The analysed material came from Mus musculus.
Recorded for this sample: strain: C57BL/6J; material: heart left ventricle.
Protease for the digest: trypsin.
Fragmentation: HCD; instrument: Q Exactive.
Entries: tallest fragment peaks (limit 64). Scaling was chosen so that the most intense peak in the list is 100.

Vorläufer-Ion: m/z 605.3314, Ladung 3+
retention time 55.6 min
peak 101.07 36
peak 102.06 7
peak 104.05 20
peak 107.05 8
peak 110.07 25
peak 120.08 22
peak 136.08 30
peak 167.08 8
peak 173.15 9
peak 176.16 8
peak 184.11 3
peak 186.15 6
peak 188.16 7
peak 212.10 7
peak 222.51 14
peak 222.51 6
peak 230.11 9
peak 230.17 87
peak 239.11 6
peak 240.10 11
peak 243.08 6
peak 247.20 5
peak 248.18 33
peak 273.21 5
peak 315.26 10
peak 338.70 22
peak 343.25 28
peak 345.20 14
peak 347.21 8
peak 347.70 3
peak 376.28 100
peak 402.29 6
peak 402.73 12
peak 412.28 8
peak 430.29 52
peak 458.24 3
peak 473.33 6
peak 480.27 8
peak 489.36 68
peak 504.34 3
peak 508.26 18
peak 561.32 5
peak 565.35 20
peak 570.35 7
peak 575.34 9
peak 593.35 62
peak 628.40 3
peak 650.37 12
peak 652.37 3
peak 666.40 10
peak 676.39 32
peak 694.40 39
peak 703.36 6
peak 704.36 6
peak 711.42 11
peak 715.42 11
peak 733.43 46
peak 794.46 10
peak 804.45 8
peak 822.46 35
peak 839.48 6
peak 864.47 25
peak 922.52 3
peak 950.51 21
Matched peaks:
y1 376.28
intact tag 230.17
y2 489.36
b3 593.35
b2 430.29
y4 733.43
b4 694.40
imm. Q 101.07
b5 822.46
b4-H2O 676.39
imm. Y 136.08
b1 343.25
y5 864.47
b6 950.51
imm. M 104.05
a3 565.35
y4-H2O 715.42
a4 666.40
a5 794.46
a1 315.26
b3-H2O 575.34
int(TQ) 230.11
b5-H2O 804.45
b2-H2O 412.28
int(TQ-H2O) 212.10
imm. E 102.06
a2 402.29
a6 922.52
Interpretation: [+229.1629]-LSYTQQMEDLK[+229.1629]
Reliability: high
Modified residues: a TMT 6/10/11-plex tag on the N-terminus and a TMT 6/10/11-plex tag on K11
Formula: C74[13C]8H134N16[15N]2O25S
Calculated monoisotopic mass: 1812.9697 Da
Precursor mass error: +1.5 ppm
Stretches of unproven order: E8-D9